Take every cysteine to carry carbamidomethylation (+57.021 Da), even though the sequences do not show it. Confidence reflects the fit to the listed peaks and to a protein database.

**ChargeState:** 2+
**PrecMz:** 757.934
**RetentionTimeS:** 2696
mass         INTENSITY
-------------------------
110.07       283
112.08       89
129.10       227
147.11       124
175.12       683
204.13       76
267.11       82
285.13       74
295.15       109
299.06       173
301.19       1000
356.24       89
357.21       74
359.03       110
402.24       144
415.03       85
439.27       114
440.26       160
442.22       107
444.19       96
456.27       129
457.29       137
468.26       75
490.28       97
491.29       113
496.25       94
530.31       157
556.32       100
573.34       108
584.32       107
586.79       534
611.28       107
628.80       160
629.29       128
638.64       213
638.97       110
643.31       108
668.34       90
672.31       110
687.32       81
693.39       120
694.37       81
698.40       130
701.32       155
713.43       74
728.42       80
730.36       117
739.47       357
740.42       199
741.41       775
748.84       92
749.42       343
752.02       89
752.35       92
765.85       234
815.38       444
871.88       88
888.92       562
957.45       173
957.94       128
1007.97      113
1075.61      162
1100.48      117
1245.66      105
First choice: LREAGLVAQHPPAR (low)
Observed mass: 1513.853 Da
Peaks accounted for: immonium H at 110.07, y1 at 175.12, y4 at 440.26, precursor-NH3^2 at 749.42, b10 at 1075.61, y12 at 1245.66

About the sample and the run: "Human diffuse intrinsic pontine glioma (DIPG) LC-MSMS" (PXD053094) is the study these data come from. Source species: Homo sapiens. Conditions of this sample: material: anti-Flag immunoprecipitate from whole-cell lysate; extract: Flag affinity pull-down, SDS-PAGE gel bands. Proteins were cut into peptides with trypsin. Setup: Q Exactive HF, HCD.